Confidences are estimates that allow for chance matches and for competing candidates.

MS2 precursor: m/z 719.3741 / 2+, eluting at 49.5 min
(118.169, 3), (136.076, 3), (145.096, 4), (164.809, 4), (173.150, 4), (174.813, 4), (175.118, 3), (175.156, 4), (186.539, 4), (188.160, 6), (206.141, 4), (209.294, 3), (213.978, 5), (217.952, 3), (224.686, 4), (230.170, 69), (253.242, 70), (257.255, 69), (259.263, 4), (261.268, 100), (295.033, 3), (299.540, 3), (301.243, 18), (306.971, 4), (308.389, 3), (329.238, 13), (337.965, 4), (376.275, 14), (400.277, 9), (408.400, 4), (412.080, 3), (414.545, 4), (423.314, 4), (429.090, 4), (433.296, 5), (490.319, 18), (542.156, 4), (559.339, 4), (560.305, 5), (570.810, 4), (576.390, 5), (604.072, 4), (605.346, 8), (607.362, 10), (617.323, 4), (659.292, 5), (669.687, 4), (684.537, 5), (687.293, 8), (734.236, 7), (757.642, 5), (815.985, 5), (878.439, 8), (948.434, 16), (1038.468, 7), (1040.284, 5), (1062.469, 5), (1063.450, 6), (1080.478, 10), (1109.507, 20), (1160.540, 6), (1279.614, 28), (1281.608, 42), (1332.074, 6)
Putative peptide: (tmt)-VAC(cam)GSEDNK(tmt) (high, 99%)
Elemental formula: C53[13C]8H102N14[15N]2O21S | Calculated mass: 1436.7335 Da | Mass error: +0.1 ppm | Backbone bonds with an ion: 7 of 8 | Source protein: RRM domain-containing protein (MGAL_10B048552, A0A8B6E7S3) | Protein positions: 119-127 | Measured neutral mass: 1436.734 Da | Order not fixed by the main ion series: S5-E6
Fragment ions: 230.170 intact tag | 1109.507 y8 | 301.243 a1 | 490.319 y2 | 948.434 b7 | 376.275 y1 | 329.238 b1 | 400.277 b2 | 605.346 y3 | 878.439 y6 | 1038.468 y7 | 1062.469 b8 | 560.305 b3 | 617.323 b4

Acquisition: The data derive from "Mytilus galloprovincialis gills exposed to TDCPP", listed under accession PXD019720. Sample species: Mytilus galloprovincialis. Digestion of the proteins employed trypsin. The data come from LTQ Orbitrap Elite.